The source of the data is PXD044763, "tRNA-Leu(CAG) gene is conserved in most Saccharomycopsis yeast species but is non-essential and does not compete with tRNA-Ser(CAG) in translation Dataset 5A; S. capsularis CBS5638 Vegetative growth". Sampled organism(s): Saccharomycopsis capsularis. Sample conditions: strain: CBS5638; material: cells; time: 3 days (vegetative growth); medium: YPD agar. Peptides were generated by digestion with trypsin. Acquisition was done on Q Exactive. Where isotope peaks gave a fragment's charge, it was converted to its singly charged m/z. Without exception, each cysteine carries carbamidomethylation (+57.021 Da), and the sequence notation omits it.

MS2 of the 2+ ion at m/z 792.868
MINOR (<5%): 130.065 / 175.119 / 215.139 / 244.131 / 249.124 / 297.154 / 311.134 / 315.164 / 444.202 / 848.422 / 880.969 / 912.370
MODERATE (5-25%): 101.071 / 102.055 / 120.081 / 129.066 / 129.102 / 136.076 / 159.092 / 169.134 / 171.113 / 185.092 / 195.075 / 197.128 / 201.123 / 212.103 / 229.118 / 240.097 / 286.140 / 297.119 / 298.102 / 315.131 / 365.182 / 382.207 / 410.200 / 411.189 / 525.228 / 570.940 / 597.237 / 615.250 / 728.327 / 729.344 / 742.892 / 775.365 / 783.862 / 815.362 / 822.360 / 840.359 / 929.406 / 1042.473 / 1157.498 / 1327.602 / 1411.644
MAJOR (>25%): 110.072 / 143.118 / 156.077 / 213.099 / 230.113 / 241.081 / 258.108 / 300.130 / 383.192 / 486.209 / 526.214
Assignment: QEGIDLNSIEWSGH
Chance of being right: 99%
PTMs: none; Formula: C68H101N19O25; Calculated monoisotopic mass: 1583.7216 Da; Explained intensity: 76%; Backbone bonds with an ion: 10 of 13; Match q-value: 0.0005; From protein: Cysteine desulfurase, mitochondrial (DASC09_043380, A0AAV5QQF2); Precursor neutral mass: 1583.721 Da
Assignments: 156.077 (y1) | 213.099 (y2) | 300.130 (y3) | 486.209 (y4) | 615.250 (y5) | 728.327 (y6) | 815.362 (y7) | 929.406 (y8) | 1327.602 (y12) | 258.108 (b2) | 315.131 (b3) | 597.237 (y5-H2O) | 912.370 (y8-NH3) | 240.097 (b2-H2O) | 241.081 (b2-NH3) | 297.119 (b3-H2O) | 298.102 (b3-NH3) | 410.200 (b4-H2O) | 411.189 (b4-NH3) | 525.228 (b5-H2O) | 526.214 (b5-NH3) | 840.359 (b8-NH3) | 1411.644 (b13-H2O) | 101.071 (a1) | 230.113 (a2) | 783.862 (p-H2O²⁺) | 143.118 (int. GI-CO) | 171.113 (int. GI) | 201.123 (int. SI) | 229.118 (int. ID) | 286.140 (int. GID) | 297.154 (int. LNS-H2O) | 315.164 (int. LNS) | 102.055 (E immonium) | 110.072 (H immonium) | 159.092 (W immonium)